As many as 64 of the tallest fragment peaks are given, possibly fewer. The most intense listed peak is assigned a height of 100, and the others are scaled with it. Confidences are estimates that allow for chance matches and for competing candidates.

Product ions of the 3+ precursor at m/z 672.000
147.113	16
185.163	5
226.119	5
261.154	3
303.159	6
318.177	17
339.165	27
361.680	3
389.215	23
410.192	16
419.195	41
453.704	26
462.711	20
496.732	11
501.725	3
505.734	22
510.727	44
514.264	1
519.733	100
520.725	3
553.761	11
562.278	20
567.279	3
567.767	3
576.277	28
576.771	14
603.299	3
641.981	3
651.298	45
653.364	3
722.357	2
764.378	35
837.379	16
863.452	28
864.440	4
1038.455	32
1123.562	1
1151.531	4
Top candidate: ELRDHADSNIVIMMAGNK [high]
Modified residues: none
Elemental formula: C83H140N26O28S2
Monoisotopic mass: 2012.9772 Da
Cleavages seen: 12 of 17
Explained peaks:
147.113 y1
261.154 y2
318.177 y3
389.215 y4
651.298 y6
764.378 y7
863.452 y8
514.264 b4
722.357 b6
361.680 b6²⁺
837.379 b7
419.195 b7²⁺
462.711 b8²⁺
1038.455 b9
519.733 b9²⁺
1151.531 b10
576.277 b10²⁺
410.192 b7-H2O²⁺
453.704 b8-H2O²⁺
510.727 b9-H2O²⁺
567.279 b10-H2O²⁺
567.767 b10-NH3²⁺

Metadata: Sample: Arabidopsis thaliana. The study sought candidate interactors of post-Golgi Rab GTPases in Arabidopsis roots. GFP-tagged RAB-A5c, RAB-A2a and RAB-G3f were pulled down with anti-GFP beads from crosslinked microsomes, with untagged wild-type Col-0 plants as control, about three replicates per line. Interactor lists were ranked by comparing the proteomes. The sample: strain: Col-0; material: roots; treatment: naphthyl acetic acid; dose: 5 µM; time: 3 days after treatment (17 days growth); medium: 0.3x Murashige and Skoog, 1% sucrose, liquid; extract: anti-GFP co-immunoprecipitation of crosslinked microsomes. Peptides were generated by digestion with trypsin. Run on Q Exactive.